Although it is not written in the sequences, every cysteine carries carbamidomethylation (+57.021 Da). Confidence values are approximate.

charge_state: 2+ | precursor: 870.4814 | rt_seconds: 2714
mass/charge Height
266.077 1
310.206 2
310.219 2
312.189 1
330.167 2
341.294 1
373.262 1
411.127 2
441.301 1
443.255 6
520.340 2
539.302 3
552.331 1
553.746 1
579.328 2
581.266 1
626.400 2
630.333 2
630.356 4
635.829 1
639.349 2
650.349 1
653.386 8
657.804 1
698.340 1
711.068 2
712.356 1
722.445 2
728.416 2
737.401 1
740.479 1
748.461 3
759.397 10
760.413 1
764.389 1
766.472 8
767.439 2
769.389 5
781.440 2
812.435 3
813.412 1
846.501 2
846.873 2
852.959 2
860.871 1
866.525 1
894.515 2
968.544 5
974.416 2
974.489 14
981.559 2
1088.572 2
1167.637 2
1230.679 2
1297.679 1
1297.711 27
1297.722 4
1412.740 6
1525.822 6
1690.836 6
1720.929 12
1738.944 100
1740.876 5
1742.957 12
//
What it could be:
- LTIDPLLQSEGAEVVR, 99%
Formula: C76H130N20O26
Monoisotopic mass: 1738.9465 Da
Explained intensity: 31%
Bond coverage: 8 of 15
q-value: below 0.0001
Source protein: Multimodular transpeptidase-transglycosylase PbpC (pbpC, A0A0H3CES2)
Position in protein: 372-387
Order not shown by the fragments: L1-T2, P5-L6, Q8-S9, A12-R16
Matched peaks:
* 330.167 = internal-TID
* 443.255 = b4
* 630.356 = y6
* 653.386 = b6
* 748.461 = b7-H2O
* 759.397 = y7
* 766.472 = b7
* 974.489 = y9
* 981.559 = b9
* 1167.637 = b11
* 1297.711 = y12
* 1412.740 = y13
* 1525.822 = y14

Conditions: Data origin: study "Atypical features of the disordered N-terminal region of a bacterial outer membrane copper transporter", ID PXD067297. Species sampled: Caulobacter vibrioides NA1000. Sample details: strain: NA1000; medium: PYE. Protein cleavage by trypsin. Note that the instrument was timsTOF Pro.